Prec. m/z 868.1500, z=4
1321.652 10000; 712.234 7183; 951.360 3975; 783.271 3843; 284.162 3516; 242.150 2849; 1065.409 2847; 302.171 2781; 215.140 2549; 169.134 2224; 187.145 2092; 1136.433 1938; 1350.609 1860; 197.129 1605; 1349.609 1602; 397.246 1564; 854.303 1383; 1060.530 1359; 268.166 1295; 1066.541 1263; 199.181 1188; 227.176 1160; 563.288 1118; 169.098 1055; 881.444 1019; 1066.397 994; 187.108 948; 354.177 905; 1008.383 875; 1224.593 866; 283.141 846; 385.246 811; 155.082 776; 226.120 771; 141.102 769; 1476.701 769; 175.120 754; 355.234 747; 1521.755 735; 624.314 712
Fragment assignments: 175.12 = y1, 226.12 = int GPA, 242.15 = b2, 268.17 = int PVA, 283.14 = int AGGP, 355.23 = b3, 712.23 = y5, 783.27 = y6, 854.30 = y7, 951.36 = y8, 1008.38 = y9, 1065.41 = y10, 1136.43 = y11
Top candidate: LQLGTSQEGQGQ[+0.9840]TASHGELLTPVAGGPAAGC[+57.0215]C[+57.0215]C[+57.0215]R, 25%; or LQLGTSQ[+0.9840]EGQGQTASHGELLTPVAGGPAAGC[+57.0215]C[+57.0215]C[+57.0215]R, 25%; or LQLGTSQEGQ[+0.9840]GQTASHGELLTPVAGGPAAGC[+57.0215]C[+57.0215]C[+57.0215]R, 25%; or LQLGTSQEGQGQTASHGELLTPVAGGPAAGC[+57.0215]C[+57.0215]C[+57.0215]R via the M+1 peak, 20%
Organism: Homo sapiens
Probable second peptide in the scan: TISLPSAGQSAVYQASR (2+, m/z 868.45): 215.14 = b2, 302.17 = b3, 624.31 = y5, 881.44 = y8, 1224.59 = y12, 1321.65 = y13

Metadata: Sample: Homo sapiens. Proteins were cut into peptides with trypsin. Spectra were acquired by HCD fragmentation.